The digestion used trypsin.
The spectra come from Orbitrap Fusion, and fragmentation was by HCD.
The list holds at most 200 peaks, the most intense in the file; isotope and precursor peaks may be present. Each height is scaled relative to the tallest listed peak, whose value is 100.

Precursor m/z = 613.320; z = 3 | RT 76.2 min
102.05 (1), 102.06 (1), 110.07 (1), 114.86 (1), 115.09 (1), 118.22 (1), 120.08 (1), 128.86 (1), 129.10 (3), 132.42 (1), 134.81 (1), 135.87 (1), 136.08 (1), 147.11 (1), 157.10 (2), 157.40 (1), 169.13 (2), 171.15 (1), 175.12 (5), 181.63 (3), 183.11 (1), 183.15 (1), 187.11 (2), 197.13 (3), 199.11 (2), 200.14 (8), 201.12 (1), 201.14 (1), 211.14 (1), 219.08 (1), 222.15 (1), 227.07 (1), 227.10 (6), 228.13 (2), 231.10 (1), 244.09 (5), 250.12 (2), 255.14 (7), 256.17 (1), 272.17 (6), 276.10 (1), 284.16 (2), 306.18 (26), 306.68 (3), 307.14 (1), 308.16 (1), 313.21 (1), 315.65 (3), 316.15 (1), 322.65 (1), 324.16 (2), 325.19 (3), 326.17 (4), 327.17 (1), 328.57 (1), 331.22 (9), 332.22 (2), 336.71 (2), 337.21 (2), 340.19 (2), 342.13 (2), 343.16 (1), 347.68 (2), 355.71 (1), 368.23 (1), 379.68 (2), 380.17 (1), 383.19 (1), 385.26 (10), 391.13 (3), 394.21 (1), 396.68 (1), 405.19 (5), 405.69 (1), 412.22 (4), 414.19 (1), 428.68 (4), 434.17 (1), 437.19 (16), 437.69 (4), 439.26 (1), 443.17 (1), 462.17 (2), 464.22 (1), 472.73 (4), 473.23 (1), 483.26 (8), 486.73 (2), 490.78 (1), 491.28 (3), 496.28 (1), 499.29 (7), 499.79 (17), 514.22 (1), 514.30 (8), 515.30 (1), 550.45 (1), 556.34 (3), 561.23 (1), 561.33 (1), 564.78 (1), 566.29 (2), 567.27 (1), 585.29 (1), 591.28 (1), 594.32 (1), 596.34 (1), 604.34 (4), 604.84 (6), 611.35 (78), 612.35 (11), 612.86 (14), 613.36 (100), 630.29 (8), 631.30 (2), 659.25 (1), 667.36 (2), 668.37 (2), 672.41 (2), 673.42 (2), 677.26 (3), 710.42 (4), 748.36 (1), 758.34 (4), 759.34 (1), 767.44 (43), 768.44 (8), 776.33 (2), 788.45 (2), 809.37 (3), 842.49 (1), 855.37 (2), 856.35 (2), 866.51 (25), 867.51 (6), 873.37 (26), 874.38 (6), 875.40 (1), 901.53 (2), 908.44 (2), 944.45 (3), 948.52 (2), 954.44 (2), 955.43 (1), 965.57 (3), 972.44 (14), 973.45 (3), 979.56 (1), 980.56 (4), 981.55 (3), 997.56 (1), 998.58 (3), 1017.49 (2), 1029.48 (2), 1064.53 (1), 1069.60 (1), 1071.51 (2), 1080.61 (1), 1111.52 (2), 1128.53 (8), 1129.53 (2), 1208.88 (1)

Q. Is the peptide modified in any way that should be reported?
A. Yes. To report: oxidation on M6.

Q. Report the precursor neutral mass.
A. By the relation M = (m/z − 1.00728) × 3, M is 1836.938 Da.

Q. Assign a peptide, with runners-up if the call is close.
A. PVSQAM[+15.9949]QDVVGVPEIPR
Conf.: confident, 99%

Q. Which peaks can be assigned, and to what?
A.
611.35 → y(5)
767.44 → y(7)
873.37 → b(8)
306.18 → y(5)²⁺
866.51 → y(8)
972.44 → b(9)
612.35 → y(5) iso1
385.26 → y(3)
768.44 → y(7) iso1
1128.53 → b(11)
630.29 → b(6)
483.26 → b(5)
514.30 → y(4)
255.14 → y(2)-NH3
272.17 → y(2)
227.10 → int PE
874.38 → b(8) iso1
867.51 → y(8) iso1
244.09 → int QD
175.12 → y(1)
758.34 → b(7)
412.22 → b(4)
326.17 → int VPE
710.42 → y(6)
965.57 → y(9)
944.45 → a(9)
306.68 → y(5)²⁺ iso1
809.37 → b(8)-CH4SO
129.10 → int VG-CO
197.13 → b(2)
973.45 → b(9) iso1
391.13 → int M[+15.9949]QD
1129.53 → b(11) iso1
199.11 → int PE-CO
169.13 → a(2)
340.19 → int PEI
462.17 → int AM[+15.9949]QD
187.11 → int VS
1071.51 → b(10)
284.16 → b(3)
855.37 → b(8)-H2O
954.44 → b(9)-H2O
908.44 → b(9)-CH4SO
566.29 → b(6)-CH4SO
157.10 → int VG
856.35 → b(8)-NH3
631.30 → b(6) iso1
211.14 → int IP
276.10 → int M[+15.9949]Q
515.30 → y(4) iso1
594.32 → y(5)-NH3
1064.53 → b(11)-CH4SO
496.28 → y(4)-H2O
439.26 → int VPEI
434.17 → int SQAM[+15.9949]
327.17 → int VPE iso1
759.34 → b(7) iso1
308.16 → int VPE-H2O
355.71 → y(6)²⁺
183.15 → int IP-CO
368.23 → y(3)-NH3
383.19 → int GVPE
219.08 → int AM[+15.9949]
394.21 → b(4)-H2O
256.17 → a(3)
102.05 → E immonium

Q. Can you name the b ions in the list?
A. b2, b3, b4, b5, b6, b7, b8, b9, b10 and b11.

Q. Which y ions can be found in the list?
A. y1, y2, y3, y4, y5, y6, y7, y8 and y9.

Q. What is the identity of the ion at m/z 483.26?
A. It is b(5) at m/z 483.26: the first 5 residues (PVSQA), charge 1+.